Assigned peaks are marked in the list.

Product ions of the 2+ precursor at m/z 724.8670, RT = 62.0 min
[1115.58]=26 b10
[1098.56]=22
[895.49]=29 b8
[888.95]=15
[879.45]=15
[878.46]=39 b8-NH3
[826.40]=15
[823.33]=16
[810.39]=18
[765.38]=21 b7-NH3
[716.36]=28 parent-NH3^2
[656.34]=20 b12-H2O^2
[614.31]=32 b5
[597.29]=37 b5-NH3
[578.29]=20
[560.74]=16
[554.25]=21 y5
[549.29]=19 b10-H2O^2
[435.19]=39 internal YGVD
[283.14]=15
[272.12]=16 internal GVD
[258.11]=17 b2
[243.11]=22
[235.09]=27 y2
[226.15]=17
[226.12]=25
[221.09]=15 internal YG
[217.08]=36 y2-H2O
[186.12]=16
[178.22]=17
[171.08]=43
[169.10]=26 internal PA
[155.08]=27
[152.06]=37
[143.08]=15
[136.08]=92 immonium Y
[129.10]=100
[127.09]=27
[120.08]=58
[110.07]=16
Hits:
* QEEKVPAIYGVDT	0.90
Chemical formula: C64H101N15O23 | Precursor mass error: -0.0 ppm | Protein's organism: Homo sapiens | Precursor neutral mass: 1447.719 Da

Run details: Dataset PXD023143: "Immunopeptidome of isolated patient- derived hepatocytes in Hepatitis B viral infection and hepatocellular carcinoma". Sample organism: Homo sapiens. Sample details: extract: HLA-I bound peptides (immunoprecipitation). Sample preparation did not include digestion with a protease. The mass spectrometer used was Orbitrap Fusion Lumos, with HCD as the fragmentation method.